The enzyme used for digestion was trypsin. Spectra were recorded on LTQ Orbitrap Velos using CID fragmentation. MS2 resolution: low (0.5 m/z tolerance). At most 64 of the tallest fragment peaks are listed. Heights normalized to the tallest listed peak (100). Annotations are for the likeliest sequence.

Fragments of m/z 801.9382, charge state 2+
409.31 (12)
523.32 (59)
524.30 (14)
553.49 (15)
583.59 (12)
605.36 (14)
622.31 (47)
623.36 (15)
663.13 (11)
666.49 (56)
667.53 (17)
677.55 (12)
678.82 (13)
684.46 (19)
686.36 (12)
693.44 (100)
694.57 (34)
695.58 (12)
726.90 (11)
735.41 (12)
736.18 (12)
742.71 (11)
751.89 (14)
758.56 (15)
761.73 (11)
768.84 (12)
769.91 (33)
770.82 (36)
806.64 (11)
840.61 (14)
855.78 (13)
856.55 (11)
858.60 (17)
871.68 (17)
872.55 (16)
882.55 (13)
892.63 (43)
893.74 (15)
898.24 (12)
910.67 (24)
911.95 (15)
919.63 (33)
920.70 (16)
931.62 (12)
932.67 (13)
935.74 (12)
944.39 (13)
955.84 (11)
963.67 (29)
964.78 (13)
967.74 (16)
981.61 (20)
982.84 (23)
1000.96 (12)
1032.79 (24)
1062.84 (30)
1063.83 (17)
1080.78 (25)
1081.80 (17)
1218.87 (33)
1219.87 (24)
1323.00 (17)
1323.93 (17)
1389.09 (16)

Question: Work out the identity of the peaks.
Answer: 409.31 [y3+ +KM(ox)D], 523.32 [y4+ +N], 622.31 [y5+ +V], 693.44 [y6+ +A], 806.64 [y7+ +I], 919.63 [y8+ +I], 1032.79 [y9+ +L], 1218.87 [y11+ +GE], 684.46 [b7+], 910.67 [b9+ +II], 981.61 [b10+ +A], 1080.78 [b11+ +V], 1323.00 [b13+ +NK], 605.36 [y5-NH3+], 553.49 [b6-H2O+], 892.63 [b9-H2O+], 963.67 [b10-H2O+], 1062.84 [b11-H2O+], 666.49 [y12++ or b7-H2O+], 524.30 [y4+ isotope], 623.36 [y5+ isotope], 694.57 [y6+ isotope], 893.74 [b9-H2O+ isotope], 920.70 [y8+ isotope], 964.78 [b10-H2O+ isotope], 1063.83 [b11-H2O+ isotope], 1081.80 [b11+ isotope], 1219.87 [y11+ isotope], 1323.93 [b13+ isotope]

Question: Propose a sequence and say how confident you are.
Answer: TLGIGELIIAVNKM(ox)D
Probability correct: 0.99